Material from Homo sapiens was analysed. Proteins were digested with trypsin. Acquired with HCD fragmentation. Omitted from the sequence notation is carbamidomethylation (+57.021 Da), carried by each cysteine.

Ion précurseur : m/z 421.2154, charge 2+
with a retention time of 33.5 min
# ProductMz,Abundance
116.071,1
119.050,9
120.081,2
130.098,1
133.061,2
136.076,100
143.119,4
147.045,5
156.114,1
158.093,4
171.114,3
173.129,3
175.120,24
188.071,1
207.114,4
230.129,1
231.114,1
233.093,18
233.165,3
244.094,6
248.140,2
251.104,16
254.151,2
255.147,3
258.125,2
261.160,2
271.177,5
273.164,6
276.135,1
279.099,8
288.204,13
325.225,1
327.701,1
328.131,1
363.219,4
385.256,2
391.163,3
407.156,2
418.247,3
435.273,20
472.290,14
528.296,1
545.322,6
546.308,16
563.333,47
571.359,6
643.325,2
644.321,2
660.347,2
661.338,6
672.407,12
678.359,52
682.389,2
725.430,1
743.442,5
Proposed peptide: YDQFLR
How sure: 0.99
Alternatives: none in contention
Modifications: none; Elemental formula: C39H56N10O11; Intensity explained: 74%; Protein: Dystrobrevin alpha (DTNA, Q9Y4J8); Protein's organism: Homo sapiens; Residues whose order the peaks leave open: none
Ion assignments: 120.081 (imm. F), 136.076 (imm. Y), 158.093 (y1-NH3), 175.120 (y1), 233.165 (int FL-CO), 244.094 (int DQ), 248.140 (int QF-CO), 251.104 (a2), 261.160 (int FL), 271.177 (y2-NH3), 276.135 (int QF), 279.099 (b2), 288.204 (y2), 391.163 (int DQF), 407.156 (b3), 418.247 (y3-NH3), 435.273 (y3), 545.322 (y4-H2O), 546.308 (y4-NH3), 563.333 (y4), 660.347 (y5-H2O), 661.338 (y5-NH3), 678.359 (y5)